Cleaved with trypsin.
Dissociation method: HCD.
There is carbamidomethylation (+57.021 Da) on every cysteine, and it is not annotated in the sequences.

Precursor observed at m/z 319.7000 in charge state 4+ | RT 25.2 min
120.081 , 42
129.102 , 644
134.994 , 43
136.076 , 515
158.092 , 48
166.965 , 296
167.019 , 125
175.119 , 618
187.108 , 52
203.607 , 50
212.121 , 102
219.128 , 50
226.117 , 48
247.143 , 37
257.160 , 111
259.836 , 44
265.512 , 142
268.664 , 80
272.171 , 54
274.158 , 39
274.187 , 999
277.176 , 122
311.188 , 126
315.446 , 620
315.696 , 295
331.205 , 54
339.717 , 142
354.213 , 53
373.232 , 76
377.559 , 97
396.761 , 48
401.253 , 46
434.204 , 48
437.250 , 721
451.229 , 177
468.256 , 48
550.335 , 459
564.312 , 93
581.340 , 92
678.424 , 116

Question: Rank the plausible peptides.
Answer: KKNNIKLYVR
Estimated confidence: probable, 90%
Alternative assignments: none found

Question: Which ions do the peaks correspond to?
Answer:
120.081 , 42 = n/a
129.102 , 644 = b2++
134.994 , 43 = n/a
136.076 , 515 = imm(Y)
158.092 , 48 = y1-NH3
166.965 , 296 = n/a
167.019 , 125 = n/a
175.119 , 618 = y1
187.108 , 52 = n/a
203.607 , 50 = n/a
212.121 , 102 = n/a
219.128 , 50 = y3++
226.117 , 48 = n/a
247.143 , 37 = n/a
257.160 , 111 = y2-NH3
259.836 , 44 = n/a
265.512 , 142 = n/a
268.664 , 80 = n/a
272.171 , 54 = n/a
274.158 , 39 = n/a
274.187 , 999 = y2
277.176 , 122 = n/a
311.188 , 126 = n/a
315.446 , 620 = precursor-NH3++++
315.696 , 295 = precursor-NH3++++ isotope
331.205 , 54 = y5-NH3++
339.717 , 142 = y5++
354.213 , 53 = b3-NH3
373.232 , 76 = n/a
377.559 , 97 = n/a
396.761 , 48 = n/a
401.253 , 46 = n/a
434.204 , 48 = n/a
437.250 , 721 = y3
451.229 , 177 = n/a
468.256 , 48 = b4-NH3
550.335 , 459 = y4
564.312 , 93 = n/a
581.340 , 92 = b5-NH3
678.424 , 116 = y5

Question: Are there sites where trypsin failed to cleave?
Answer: Missed cleavages: 3; C-terminal to K1, K2 and K6.